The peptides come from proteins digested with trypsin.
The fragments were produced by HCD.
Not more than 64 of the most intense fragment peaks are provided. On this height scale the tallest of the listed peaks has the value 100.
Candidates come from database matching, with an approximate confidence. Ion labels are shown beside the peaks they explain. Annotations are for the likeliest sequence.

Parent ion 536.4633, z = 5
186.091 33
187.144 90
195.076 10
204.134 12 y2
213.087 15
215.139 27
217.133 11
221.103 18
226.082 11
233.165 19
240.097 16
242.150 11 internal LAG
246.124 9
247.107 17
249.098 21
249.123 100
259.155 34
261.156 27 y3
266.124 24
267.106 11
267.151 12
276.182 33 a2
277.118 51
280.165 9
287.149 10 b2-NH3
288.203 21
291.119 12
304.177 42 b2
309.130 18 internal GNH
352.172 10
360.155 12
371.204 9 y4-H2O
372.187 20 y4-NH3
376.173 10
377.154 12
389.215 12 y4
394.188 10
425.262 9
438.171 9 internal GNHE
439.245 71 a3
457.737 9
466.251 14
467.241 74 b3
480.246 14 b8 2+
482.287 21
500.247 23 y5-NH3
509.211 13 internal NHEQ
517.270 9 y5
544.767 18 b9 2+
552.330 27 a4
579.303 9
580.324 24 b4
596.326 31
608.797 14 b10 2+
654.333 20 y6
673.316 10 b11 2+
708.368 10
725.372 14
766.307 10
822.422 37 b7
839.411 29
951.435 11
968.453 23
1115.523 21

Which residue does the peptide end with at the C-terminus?
Lysine [K].

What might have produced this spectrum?
RFYLAGNHEQEFLQYQHQQGGK
Confidence: 99%

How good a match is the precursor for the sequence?
We calculate m/z 536.4630, so the error is +0.6 ppm.

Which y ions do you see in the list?
y2, y3, y4, y5 and y6.